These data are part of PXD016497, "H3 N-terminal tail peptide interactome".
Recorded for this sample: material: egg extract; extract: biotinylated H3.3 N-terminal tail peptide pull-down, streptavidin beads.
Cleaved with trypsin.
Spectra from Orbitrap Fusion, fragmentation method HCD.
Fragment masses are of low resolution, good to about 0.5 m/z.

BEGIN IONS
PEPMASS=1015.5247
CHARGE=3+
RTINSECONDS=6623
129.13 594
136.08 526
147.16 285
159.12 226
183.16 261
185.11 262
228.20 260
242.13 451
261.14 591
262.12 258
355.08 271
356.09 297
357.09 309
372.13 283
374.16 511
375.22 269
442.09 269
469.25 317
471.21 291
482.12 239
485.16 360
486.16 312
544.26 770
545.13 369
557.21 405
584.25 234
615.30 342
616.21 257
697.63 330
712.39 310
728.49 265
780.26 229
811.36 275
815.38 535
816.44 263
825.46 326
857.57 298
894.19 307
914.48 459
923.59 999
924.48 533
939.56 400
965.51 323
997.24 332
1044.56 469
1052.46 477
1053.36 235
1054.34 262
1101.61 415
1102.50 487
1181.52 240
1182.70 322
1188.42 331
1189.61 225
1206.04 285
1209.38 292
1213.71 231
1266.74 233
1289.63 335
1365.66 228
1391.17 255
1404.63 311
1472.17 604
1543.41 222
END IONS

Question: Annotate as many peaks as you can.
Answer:
147.16: y1
261.14: y2
374.16: y3
544.26: y5
615.30: y6
728.49: y7
815.38: y8
1044.56: y10
1101.61: y11
1188.42: y12
1289.63: y13
1404.63: y14
923.59: y19^2
997.24: y20^2
485.16: b5
584.25: b6
825.46: b9
939.56: b10
1052.46: b11
356.09: y3-H2O
469.25: y4-H2O
1181.52: b12-H2O
545.13: y5 isotope
816.44: y8 isotope
1053.36: b11 isotope
1189.61: y12 isotope

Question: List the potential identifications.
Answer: LDNAAVGALNLFPGSAEDTSGTQSLAGLLNK
Chance of being right: 99%
Alternatives: n/a

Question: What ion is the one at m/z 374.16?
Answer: m/z 374.16: y3, the last 3 residues (LNK), charge 1+.

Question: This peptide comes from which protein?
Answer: DNA mismatch repair protein (msh2.L, A0A1L8G6D6), residues 301 to 331; number of other genes with the same peptide: 2.

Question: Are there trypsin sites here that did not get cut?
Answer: Missed cleavages: none.